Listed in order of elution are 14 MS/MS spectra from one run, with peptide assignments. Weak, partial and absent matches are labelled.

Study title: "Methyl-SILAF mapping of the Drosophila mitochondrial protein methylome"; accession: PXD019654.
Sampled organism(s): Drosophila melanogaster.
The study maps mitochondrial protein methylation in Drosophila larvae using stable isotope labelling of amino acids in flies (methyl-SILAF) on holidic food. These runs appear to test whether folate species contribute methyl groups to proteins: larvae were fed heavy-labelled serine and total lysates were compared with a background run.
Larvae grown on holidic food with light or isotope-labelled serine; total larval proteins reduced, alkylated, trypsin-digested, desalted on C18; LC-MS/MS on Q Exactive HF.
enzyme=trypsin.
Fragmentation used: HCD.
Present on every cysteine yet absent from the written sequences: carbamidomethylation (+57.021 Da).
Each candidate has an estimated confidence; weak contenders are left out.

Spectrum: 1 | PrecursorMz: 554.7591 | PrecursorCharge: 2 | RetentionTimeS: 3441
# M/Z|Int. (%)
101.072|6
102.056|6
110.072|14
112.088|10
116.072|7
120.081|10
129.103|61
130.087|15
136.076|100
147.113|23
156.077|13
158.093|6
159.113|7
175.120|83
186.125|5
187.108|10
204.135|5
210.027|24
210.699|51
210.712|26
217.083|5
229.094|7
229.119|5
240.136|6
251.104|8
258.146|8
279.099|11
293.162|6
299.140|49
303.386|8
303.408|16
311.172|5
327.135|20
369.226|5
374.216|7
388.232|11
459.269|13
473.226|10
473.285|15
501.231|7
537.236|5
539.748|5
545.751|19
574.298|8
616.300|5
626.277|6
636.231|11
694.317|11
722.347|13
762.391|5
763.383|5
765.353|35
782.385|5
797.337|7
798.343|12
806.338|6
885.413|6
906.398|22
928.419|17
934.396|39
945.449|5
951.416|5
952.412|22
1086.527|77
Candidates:
  YYASEVAQR, carrying a sodium ion in place of a proton (+21.982 Da) at an undetermined site: 90%
Matched peaks:
175.120 y1 +R
374.216 y3 +AQ
473.285 y4 +V
782.385 y7 +ASE[+21.9819]
945.449 y8 +Y
473.226 y8^2
327.135 b2 +YY
636.231 b5 +ASE[+21.9819]
806.338 b7 +VA
934.396 b8 +Q
158.093 y1-17
694.317 y6-17
765.353 y7-17
928.419 y8-17
299.140 a2
906.398 a8
545.751 parent-18^2
251.104 internal-E[+21.9819]V
101.072 Q immonium
112.088 R-17 immonium
136.076 Y immonium

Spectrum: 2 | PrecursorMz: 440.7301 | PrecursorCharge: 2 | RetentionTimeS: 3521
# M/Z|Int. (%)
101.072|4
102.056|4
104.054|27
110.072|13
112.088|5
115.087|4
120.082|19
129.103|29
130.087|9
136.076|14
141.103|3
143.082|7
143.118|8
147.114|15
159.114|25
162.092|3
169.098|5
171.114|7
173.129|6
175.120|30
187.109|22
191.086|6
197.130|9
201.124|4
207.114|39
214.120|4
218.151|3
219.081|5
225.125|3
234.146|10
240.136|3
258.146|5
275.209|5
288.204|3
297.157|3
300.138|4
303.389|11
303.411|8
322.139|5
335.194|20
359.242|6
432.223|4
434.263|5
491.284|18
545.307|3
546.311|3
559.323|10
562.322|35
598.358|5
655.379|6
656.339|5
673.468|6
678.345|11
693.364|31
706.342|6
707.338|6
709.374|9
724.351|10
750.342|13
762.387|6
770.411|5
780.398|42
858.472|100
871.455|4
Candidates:
  LGEAEIAR with a sodium ion in place of a proton (+21.982 Da); the site is not settled: 30%
Matched peaks:
175.120 y1 +R
359.242 y3 +IA
559.323 y5 +AE
171.114 b2 +LG
322.139 b3 +E[+21.9819]
706.342 b7
750.342 y7-17
143.118 a2
678.345 a7
102.056 E immonium
112.088 R-17 immonium

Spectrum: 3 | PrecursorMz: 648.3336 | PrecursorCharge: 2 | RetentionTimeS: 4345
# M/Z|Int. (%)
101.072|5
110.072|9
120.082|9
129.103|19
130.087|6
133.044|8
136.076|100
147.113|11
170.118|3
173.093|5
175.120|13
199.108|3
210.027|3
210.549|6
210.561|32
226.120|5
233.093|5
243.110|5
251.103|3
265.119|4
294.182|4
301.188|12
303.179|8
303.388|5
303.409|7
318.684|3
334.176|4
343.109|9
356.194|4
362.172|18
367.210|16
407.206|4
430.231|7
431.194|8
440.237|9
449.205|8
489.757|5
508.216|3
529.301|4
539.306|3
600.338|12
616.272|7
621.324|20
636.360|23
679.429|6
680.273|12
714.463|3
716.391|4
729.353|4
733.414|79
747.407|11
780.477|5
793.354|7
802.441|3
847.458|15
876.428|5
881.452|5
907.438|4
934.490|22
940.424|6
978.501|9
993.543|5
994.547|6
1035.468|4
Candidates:
  [+27.9949]-GLYSNPPVHGAR: 85%
Modifications: formylation on the N-terminus
Explained intensity: 53%
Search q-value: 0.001
Matched peaks:
175.120 y1 +R
303.179 y3 +GA
440.237 y4 +H
539.306 y5 +V
636.360 y6 +P
318.684 y6^2
733.414 y7 +P
367.210 y7^2
847.458 y8 +N
934.490 y9 +S
199.108 b2 +[+27.9949]-GL
362.172 b3 +Y
449.205 b4 +S
716.391 y7-17
431.194 b4-18
334.176 a3
233.093 internal-YS-18
251.103 internal-YS
294.182 internal-PPV
110.072 H immonium
136.076 Y immonium

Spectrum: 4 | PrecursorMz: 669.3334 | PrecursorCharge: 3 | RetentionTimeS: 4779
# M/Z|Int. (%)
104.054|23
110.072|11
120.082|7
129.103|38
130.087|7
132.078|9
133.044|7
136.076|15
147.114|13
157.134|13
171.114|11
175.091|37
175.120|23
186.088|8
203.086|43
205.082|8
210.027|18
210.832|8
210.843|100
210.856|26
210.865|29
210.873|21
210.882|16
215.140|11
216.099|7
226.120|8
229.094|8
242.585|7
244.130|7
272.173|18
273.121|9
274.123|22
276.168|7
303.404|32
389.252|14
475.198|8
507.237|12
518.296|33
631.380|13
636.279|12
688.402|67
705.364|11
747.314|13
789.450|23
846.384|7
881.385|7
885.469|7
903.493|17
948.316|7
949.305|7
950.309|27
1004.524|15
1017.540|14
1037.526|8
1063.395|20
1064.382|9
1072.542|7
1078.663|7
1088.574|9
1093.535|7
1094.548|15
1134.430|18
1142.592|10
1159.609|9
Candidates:
  MASGQSQGVAANNTGIELTR picked at isotope +1: 99%
Modifications: none
Explained intensity: 37%
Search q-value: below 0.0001
Matched peaks:
175.120 y1 +R
276.168 y2 +T
389.252 y3 +L
518.296 y4 +E
631.380 y5 +I
688.402 y6 +G
789.450 y7 +T
903.493 y8 +N
1017.540 y9 +N
1088.574 y10 +A
1159.609 y11 +A
203.086 b2 +MA
475.198 b5 +SGQ
747.314 b8 +SQG
846.384 b9 +V
1142.592 y11-17
175.091 a2
216.099 internal-ASG
273.121 internal-SGQ
104.054 M immonium

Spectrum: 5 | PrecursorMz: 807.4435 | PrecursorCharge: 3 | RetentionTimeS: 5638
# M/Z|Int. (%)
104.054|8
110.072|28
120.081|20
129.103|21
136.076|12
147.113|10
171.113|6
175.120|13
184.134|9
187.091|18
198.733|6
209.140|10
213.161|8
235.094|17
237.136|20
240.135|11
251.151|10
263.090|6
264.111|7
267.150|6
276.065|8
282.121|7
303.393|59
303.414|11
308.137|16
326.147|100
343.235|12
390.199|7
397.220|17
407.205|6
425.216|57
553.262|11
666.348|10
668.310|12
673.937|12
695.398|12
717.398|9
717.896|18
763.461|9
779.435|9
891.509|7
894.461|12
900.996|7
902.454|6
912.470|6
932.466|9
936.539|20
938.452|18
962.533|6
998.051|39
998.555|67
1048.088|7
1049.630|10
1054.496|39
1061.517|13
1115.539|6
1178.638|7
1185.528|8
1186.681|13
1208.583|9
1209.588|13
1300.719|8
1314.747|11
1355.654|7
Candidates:
  STHVPVGADQIQHIQLAQHLAR picked at isotope +1: 90%
Modifications: none
Explained intensity: 41%
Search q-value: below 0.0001
Matched peaks:
175.120 y1 +R
695.398 y6
936.539 y8 +QL
1049.630 y9 +I
1186.681 y10 +H
1314.747 y11 +Q
998.051 y18^2
326.147 b3 +STH
425.216 b4 +V
308.137 b3-18
407.205 b4-18
397.220 a4
110.072 H immonium
998.555 y18^2+i

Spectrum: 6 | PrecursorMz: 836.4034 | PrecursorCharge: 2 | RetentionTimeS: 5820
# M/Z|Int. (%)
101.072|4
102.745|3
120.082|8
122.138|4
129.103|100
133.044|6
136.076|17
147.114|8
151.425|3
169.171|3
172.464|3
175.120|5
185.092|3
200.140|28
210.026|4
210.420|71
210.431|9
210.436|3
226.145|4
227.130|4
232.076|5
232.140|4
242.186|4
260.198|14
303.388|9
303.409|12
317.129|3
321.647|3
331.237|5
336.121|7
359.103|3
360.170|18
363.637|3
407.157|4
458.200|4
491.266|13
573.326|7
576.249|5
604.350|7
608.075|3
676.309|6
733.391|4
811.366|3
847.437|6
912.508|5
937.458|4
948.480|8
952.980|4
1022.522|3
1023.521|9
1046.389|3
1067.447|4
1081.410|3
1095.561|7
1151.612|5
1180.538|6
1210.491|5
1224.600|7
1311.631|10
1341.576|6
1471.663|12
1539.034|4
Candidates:
  AKCSEFTNEICAKL picked at isotope +1: 99%
Modifications: only the fixed ones
Explained intensity: 32%
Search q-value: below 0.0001
Matched peaks:
260.198 y2 +KL
331.237 y3 +A
491.266 y4 +C
604.350 y5 +I
733.391 y6 +E
847.437 y7 +N
948.480 y8 +T
1095.561 y9 +F
1224.600 y10 +E
1311.631 y11 +S
1471.663 y12 +C
200.140 b2 +AK
360.170 b3 +C
576.249 b5 +SE
1067.447 b9
1180.538 b10 +I
242.186 y2-18
120.082 F immonium
133.044 C(cam) immonium

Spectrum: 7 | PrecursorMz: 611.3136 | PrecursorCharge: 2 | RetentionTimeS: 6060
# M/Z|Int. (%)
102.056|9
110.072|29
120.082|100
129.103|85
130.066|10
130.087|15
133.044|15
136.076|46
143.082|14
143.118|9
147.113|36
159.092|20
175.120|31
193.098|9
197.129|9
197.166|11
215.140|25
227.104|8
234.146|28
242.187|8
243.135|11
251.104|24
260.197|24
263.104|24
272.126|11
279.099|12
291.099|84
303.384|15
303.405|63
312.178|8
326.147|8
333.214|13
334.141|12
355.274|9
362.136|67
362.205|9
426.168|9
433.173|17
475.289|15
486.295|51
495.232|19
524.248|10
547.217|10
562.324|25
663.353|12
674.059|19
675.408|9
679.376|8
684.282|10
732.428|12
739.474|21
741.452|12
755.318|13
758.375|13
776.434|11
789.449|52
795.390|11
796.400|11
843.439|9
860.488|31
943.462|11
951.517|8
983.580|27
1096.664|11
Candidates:
  [+27.9949]-DFAAGGISAAVSK: 90%
Modifications: formylation on the N-terminus
Explained intensity: 47%
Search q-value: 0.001
Matched peaks:
147.113 y1 +K
234.146 y2 +S
333.214 y3 +V
475.289 y5 +AA
562.324 y6 +S
675.408 y7 +I
732.428 y8 +G
789.449 y9 +G
860.488 y10 +A
291.099 b2 +[+27.9949]-DF
362.136 b3 +A
433.173 b4 +A
547.217 b6 +GG
129.103 y1-18
130.087 y1-17
263.104 a2
334.141 a3
143.082 internal-AA
120.082 F immonium

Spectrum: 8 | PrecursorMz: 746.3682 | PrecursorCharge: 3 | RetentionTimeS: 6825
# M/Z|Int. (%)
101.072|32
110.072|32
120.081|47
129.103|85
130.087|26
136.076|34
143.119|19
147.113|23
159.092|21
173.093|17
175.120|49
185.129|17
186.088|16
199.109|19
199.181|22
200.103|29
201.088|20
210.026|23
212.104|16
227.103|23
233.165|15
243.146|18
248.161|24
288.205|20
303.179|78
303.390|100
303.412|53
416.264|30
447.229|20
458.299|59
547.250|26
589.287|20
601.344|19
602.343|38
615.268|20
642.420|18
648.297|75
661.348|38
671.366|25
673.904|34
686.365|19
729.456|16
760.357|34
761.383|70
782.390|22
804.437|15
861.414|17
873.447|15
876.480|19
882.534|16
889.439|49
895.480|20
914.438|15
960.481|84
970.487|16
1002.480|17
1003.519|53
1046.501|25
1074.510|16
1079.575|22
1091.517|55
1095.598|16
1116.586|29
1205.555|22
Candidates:
  ISVM[+15.9949]GGTQAANVMAQITEDQR picked at isotope +1: 99%
Modifications: oxidation on M4
Explained intensity: 30%
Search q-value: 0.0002
Matched peaks:
175.120 y1 +R
303.179 y2 +Q
547.250 y4 +ED
648.297 y5 +T
761.383 y6 +I
889.439 y7 +Q
960.481 y8 +A
1091.517 y9 +M
447.229 b4
861.414 b9
1046.501 b11 +AN
914.438 b10-18
101.072 Q immonium

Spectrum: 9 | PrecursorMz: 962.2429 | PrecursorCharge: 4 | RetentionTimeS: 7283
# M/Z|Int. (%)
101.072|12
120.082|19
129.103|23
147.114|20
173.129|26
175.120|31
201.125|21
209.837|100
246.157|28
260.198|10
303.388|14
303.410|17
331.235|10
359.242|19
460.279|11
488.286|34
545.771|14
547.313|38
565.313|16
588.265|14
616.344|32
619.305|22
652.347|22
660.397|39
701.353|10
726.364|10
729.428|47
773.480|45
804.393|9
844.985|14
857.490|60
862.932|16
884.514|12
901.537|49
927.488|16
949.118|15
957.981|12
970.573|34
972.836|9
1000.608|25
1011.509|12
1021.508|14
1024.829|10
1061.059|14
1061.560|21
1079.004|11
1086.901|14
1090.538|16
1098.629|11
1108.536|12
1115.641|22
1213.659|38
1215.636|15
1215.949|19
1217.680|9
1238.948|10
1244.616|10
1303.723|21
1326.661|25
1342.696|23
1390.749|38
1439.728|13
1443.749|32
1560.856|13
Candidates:
  LSGSQDLLDHKEQSSVSETDKGISSTDVQLLSEALK picked at isotope +1: 99%
Modifications: none
Explained intensity: 43%
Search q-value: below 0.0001
Matched peaks:
147.114 y1 +K
260.198 y2 +L
331.235 y3 +A
460.279 y4 +E
547.313 y5 +S
660.397 y6 +L
773.480 y7 +L
901.537 y8 +Q
1000.608 y9 +V
1115.641 y10 +D
1303.723 y12 +ST
1390.749 y13 +S
1560.856 y15 +GI
844.985 y16^2 +K
1061.059 y20^2
972.836 y27^3
1244.616 y35^3
201.125 b2 +LS
588.265 b6
701.353 b7 +L
726.364 b13^2
862.932 b16^2 +SSV
1079.004 b20^2
949.118 b27^3
1024.829 b29^3 +VQ
129.103 y1-18
884.514 y8-17
804.393 b15-18^2
173.129 a2
101.072 Q immonium
1061.560 y20^2+i

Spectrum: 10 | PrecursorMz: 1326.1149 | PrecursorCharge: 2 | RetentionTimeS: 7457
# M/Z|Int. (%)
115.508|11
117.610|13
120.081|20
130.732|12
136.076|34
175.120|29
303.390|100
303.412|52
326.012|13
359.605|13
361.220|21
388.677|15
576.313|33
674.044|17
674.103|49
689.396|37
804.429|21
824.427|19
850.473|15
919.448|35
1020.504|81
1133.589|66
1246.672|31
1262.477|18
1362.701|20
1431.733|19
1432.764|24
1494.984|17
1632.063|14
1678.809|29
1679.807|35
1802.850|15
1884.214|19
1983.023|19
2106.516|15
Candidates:
  FSYNECGLSCNALLTDDITNSVR picked at isotope +2: 98%
Modifications: only the fixed ones
Explained intensity: 50%
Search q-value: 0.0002
Matched peaks:
175.120 y1 +R
361.220 y3 +SV
576.313 y5 +TN
689.396 y6 +I
804.429 y7 +D
919.448 y8 +D
1020.504 y9 +T
1133.589 y10 +L
1246.672 y11 +L
1431.733 y13 +NA
1678.809 y15 +SC
120.081 F immonium
136.076 Y immonium
1679.807 y15+i

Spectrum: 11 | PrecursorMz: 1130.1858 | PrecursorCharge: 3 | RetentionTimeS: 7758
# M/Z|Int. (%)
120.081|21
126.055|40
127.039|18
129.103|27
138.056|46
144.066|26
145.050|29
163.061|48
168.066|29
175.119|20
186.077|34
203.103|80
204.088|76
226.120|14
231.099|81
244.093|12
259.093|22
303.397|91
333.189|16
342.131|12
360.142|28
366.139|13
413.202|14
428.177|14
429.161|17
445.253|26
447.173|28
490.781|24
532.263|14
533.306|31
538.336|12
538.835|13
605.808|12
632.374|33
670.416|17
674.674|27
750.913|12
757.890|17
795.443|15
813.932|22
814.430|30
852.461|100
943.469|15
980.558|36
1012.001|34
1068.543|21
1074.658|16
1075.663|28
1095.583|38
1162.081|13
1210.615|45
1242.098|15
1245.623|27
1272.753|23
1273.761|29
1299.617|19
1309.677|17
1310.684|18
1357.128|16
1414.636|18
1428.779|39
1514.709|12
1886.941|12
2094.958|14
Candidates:
  TEESLDDDCWLHSGDLGFVDDKGYVSLTGR picked at isotope +2: 99%
Modifications: only the fixed ones
Explained intensity: 46%
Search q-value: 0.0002
Matched peaks:
175.119 y1 +R
333.189 y3 +TG
533.306 y5 +SL
632.374 y6 +V
795.443 y7 +Y
852.461 y8 +G
980.558 y9 +K
490.781 y9^2
1095.583 y10 +D
1210.615 y11 +D
605.808 y11^2
1309.677 y12 +V
813.932 y15^2 +LGF
943.469 y18^2 +SGD
1012.001 y19^2 +H
1068.543 y20^2 +L
231.099 b2 +TE
360.142 b3 +E
447.173 b4 +S
342.131 b3-18
429.161 b4-18
203.103 a2
259.093 internal-EE
120.081 F immonium
814.430 y15^2+i
1310.684 y12+i

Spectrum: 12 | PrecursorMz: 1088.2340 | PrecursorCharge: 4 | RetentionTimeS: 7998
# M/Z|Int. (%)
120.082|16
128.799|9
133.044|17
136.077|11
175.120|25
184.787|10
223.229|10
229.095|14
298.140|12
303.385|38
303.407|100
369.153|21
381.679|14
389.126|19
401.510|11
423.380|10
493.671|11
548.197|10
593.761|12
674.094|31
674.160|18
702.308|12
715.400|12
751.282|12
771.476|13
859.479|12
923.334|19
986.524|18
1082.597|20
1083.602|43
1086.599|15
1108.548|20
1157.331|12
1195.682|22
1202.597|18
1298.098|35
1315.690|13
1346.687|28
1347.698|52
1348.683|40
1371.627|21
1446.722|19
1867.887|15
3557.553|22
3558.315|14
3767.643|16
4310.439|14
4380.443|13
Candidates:
  NNCASFGGDPNCITVFGESAGGASTHYMMLTDQTQGLFHR picked at isotope +1: 85%
  NNCASFGGDPN[+0.9840]CITVFGESAGGASTHYMMLTDQTQGLFHR: 5%
A deamidated peptide is hard to tell from a heavier isotope of the unmodified one.
Modifications: only the fixed ones
Explained intensity: 26%
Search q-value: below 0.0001
Matched peaks, taking the likeliest candidate:
175.120 y1 +R
986.524 y8
1202.597 y10 +TD
1315.690 y11 +L
1446.722 y12 +M
1298.098 y24^2
1371.627 y25^2 +F
229.095 b2 +NN
389.126 b3 +C
751.282 b7
923.334 b9 +GD
120.082 F immonium
133.044 C(cam) immonium
136.077 Y immonium

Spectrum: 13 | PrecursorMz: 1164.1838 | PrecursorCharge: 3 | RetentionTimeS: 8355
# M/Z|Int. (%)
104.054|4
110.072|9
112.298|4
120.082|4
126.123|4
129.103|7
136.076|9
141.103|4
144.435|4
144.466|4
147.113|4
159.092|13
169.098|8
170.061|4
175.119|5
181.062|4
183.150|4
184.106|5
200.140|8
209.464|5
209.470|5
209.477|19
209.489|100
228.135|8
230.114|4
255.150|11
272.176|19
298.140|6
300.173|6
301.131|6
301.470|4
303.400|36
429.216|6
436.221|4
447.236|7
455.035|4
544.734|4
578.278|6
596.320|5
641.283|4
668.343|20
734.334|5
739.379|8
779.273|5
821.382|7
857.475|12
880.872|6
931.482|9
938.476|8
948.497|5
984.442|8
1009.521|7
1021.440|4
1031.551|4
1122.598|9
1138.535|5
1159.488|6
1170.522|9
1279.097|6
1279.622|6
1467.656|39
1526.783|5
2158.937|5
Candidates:
  WIEFAPHVNM[+15.9949]DYDGSMIPAEWYGWMHYK picked at isotope +1: 55%
  WIEFAPHVNMDYDGSM[+15.9949]IPAEWYGWMHYK picked at isotope +1: 30%
Positional isomers that this scan does not fully resolve.
Matched peaks, taking the likeliest candidate:
147.113 y1 +K
447.236 y3 +HY
578.278 y4 +M
821.382 y6 +GW
984.442 y7 +Y
1170.522 y8 +W
1467.656 y11 +PAE
734.334 y11^2
300.173 b2 +WI
429.216 b3 +E
129.103 y1-18
641.283 y9-18^2
880.872 b15-18^2
272.176 a2
298.140 internal-PAE
104.054 M immonium
110.072 H immonium
120.082 F immonium
136.076 Y immonium
159.092 W immonium

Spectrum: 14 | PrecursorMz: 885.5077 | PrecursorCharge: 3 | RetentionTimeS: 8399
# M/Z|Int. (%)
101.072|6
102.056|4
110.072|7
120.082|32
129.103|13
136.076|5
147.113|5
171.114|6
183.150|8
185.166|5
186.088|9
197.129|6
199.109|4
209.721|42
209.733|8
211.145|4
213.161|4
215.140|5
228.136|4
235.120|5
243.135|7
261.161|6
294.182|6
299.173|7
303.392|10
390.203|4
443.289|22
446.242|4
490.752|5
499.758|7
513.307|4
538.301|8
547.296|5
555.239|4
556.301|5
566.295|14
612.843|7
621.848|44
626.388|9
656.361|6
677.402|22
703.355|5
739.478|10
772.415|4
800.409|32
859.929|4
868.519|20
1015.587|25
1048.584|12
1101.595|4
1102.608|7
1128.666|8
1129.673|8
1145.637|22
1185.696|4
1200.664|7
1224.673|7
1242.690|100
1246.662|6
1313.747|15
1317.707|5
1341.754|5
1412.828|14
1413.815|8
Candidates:
  VLKGDILEFLGQVPPGTNVPHPTLL: 99%
Modifications: none
Explained intensity: 69%
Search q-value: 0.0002
Matched peaks:
443.289 y4
677.402 y6 +PH
1048.584 y10
1145.637 y11 +P
1242.690 y12 +P
621.848 y12^2
1341.754 y13 +V
213.161 b2 +VL
513.307 b5 +KGD
626.388 b6 +I
739.478 b7 +L
868.519 b8 +E
1015.587 b9 +F
1128.666 b10 +L
1185.696 b11 +G
1313.747 b12 +Q
1412.828 b13 +V
1224.673 y12-18
612.843 y12-18^2
185.166 a2
171.114 internal-LG
186.088 internal-GQ
197.129 internal-VP
199.109 internal-PT
215.140 internal-TL
228.136 internal-QV
235.120 internal-PH
243.135 internal-LE
261.161 internal-FL
294.182 internal-VPP
299.173 internal-LGQ
390.203 internal-LEF
446.242 internal-FLGQ
566.295 internal-PPGTNV
101.072 Q immonium
102.056 E immonium
110.072 H immonium
120.082 F immonium
1129.673 b10+i